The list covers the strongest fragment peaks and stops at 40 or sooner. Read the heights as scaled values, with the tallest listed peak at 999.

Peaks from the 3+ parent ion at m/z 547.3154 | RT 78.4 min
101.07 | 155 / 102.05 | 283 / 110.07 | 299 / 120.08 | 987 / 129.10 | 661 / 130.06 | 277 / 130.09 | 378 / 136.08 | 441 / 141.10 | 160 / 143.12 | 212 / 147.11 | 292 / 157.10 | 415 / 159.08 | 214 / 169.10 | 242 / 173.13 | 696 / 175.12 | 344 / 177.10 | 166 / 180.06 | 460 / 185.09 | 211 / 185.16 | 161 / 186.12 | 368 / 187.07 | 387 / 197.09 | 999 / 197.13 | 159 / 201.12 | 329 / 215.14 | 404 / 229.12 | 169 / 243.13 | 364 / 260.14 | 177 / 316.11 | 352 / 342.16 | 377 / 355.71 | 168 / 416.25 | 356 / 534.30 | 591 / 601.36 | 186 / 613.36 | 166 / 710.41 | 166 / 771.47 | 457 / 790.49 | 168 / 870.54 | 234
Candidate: VGEEIEIVGIK[Carbamidomethyl]PTAK - about even
Neutral mass: 1638.924 Da
Identified fragments:
* 102.05 = immonium E
* 129.10 = a2+
* 130.09 = y1-NH3+
* 147.11 = y1+
* 157.10 = b2+
* 201.12 = y2-NH3+
* 316.11 = int GEE
* 416.25 = y4+
* 601.36 = y5+
* 771.47 = y7+
* 870.54 = y8+

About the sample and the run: Proteolytic enzyme: trypsin. The peptide ions were fragmented by HCD; the mass spectrometer was Q Exactive.